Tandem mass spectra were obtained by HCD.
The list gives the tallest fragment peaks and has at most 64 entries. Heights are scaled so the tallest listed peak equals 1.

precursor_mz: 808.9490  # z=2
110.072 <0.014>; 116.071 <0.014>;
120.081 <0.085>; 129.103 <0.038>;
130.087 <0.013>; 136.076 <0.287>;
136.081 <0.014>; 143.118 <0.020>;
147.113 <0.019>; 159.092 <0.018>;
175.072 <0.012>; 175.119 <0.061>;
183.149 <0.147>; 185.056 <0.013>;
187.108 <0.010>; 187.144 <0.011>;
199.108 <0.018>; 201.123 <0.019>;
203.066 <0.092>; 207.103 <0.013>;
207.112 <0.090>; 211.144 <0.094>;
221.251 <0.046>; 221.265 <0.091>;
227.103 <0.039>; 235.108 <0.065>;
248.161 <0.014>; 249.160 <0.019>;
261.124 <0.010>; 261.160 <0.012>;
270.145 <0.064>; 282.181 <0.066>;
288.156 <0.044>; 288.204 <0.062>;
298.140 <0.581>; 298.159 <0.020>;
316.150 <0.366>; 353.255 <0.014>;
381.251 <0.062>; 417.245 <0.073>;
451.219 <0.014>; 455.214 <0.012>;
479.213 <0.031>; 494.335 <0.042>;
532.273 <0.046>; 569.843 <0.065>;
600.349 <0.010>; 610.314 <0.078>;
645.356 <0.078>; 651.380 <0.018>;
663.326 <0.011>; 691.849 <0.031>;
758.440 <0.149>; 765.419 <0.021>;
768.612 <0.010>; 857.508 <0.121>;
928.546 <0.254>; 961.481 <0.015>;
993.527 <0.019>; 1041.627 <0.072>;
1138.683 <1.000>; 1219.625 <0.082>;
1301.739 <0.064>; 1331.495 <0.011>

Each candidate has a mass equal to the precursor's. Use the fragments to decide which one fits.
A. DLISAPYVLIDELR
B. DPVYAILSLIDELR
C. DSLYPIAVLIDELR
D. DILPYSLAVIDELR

Option C.

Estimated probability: 99%
Fragment ions:
* 175.119 = y1+
* 288.204 = y2+
* 417.245 = y3+
* 532.273 = y4+
* 645.356 = y5+
* 758.440 = y6+
* 857.508 = y7+
* 928.546 = y8+
* 1041.627 = y9+
* 1138.683 = y10+
* 569.843 = y10++
* 1301.739 = y11+
* 651.380 = y11++
* 203.066 = b2+
* 316.150 = b3+
* 479.213 = b4+
* 185.056 = b2-H2O+
* 298.140 = b3-H2O+
* 175.072 = a2+
* 288.156 = a3+
* 451.219 = a4+
* 183.149 = internal PI-CO
* 201.123 = internal SL
* 211.144 = internal PI
* 261.124 = internal YP
* 282.181 = internal PIA
* 381.251 = internal PIAV
* 494.335 = internal PIAVL
* 136.076 = imm. Y